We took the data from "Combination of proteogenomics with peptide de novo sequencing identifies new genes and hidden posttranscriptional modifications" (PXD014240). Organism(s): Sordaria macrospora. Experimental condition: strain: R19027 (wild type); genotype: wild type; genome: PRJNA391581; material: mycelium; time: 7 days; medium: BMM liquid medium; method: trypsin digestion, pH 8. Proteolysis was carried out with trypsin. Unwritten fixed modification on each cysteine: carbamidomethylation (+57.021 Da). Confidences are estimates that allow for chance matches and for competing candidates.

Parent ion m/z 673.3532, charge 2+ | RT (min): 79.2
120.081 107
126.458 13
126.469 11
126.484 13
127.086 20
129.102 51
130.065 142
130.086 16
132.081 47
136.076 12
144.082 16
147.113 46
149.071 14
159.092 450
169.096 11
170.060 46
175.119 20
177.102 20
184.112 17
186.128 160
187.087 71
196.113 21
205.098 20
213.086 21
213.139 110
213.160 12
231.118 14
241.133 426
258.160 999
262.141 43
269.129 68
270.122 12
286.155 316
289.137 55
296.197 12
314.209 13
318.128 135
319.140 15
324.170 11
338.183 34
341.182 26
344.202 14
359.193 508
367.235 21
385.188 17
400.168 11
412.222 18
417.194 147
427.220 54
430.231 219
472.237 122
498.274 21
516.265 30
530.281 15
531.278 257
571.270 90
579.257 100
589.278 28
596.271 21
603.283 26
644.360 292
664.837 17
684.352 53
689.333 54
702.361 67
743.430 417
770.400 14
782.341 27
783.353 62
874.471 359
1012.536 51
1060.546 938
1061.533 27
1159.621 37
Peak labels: y1 at 147.113, y2 at 262.141, y3 at 359.193, y4 at 430.231, y5 at 531.278, y6 at 644.360, y7 at 743.430, y8 at 874.471, y9 at 1060.546, y10 at 1159.621, b2 at 286.155, b3 at 472.237, b4 at 603.283, y1-H2O at 129.102, y1-NH3 at 130.086, y3-H2O at 341.182, y4-H2O at 412.222, a2 at 258.160, prec-NH3 2+ at 664.837, int(AP) at 169.096, int(PD) at 213.086, int(VI) at 213.160, int(MV) at 231.118, int(VIT-H2O) at 296.197, int(VIT) at 314.209, int(WM) at 318.128, int(MVI) at 344.202, int(VWM) at 417.194, int(VWMV) at 516.265, int(WMVI) at 530.281, imm(W) at 159.092
Peptide call: WVWMVITAPDK (prob. 0.99)
Mods: none
Formula: C65H96N14O15S
Mass error: +1.3 ppm
Bond coverage: 10 of 10
Taxon: Sordaria macrospora
Neutral mass: 1344.692 Da